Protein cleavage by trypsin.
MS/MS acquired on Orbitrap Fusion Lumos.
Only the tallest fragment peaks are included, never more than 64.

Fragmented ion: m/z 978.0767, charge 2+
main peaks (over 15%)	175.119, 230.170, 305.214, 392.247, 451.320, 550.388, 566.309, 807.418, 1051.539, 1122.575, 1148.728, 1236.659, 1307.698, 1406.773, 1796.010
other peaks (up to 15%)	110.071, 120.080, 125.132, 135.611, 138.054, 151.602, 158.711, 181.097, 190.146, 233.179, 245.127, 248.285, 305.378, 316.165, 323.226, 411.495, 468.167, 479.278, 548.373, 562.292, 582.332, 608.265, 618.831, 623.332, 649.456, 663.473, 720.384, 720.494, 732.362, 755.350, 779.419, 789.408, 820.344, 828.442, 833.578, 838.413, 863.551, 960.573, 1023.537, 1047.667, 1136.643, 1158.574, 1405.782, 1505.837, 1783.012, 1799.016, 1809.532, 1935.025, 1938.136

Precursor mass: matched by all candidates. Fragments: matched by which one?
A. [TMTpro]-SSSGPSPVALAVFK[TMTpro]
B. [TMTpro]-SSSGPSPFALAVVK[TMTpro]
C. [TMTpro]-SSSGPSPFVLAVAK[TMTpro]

Selected: B, [TMTpro]-SSSGPSPFALAVVK[TMTpro]. Count of matched b and y ions: 8 for A, 14 for B and 9 for C.

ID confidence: very strong
Annotated peaks: imm(F) = 120.080; int PF = 245.127; tag ion = 305.214; int PFA = 316.165; b1+ = 392.247; y1+ = 451.320; b2+ = 479.278; y2+ = 550.388; b3+ = 566.309; b4+ = 623.332; y3+ = 649.456; b5+ = 720.384; y4+ = 720.494; a6+ = 779.419; b6-H2O+ = 789.408; b6+ = 807.418; y5+ = 833.578; a8+ = 1023.537; b8+ = 1051.539; b9+ = 1122.575; y8+ = 1148.728